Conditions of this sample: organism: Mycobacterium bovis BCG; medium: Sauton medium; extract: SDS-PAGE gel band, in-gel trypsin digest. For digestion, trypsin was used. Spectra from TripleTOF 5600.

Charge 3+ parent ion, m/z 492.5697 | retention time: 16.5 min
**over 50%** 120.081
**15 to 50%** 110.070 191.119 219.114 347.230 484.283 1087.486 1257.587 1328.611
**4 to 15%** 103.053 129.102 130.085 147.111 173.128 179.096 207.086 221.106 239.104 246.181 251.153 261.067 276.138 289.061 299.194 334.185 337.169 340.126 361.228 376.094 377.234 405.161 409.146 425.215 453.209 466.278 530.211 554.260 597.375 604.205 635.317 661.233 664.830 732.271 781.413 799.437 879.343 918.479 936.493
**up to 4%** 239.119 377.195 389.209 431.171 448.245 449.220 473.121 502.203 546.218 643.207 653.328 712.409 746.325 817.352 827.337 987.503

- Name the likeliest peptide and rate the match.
  FAGIC(+47.98)HSDIHTVK
Match confidence: 0.90

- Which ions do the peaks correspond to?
  120.08 imm(F)
1257.59 y11
110.07 imm(H)
191.12 a2
1328.61 y12
219.11 b2
484.28 y4
1087.49 y9
347.23 y3
936.49 y8
289.06 internal-C(+47.98)H
130.09 y1-NH3
664.83 y12 2+
799.44 y7
597.38 y5
453.21 internal-HSDI
276.14 b3
251.15 internal-IH
340.13 internal-HSD
147.11 y1
246.18 y2
781.41 y7-H2O
299.19 y5 2+
466.28 y4-H2O
879.34 b8
918.48 y8-H2O
261.07 internal-C(+47.98)H-CO
376.09 internal-C(+47.98)HS
129.10 y1-H2O
712.41 y6
431.17 b8-H2O 2+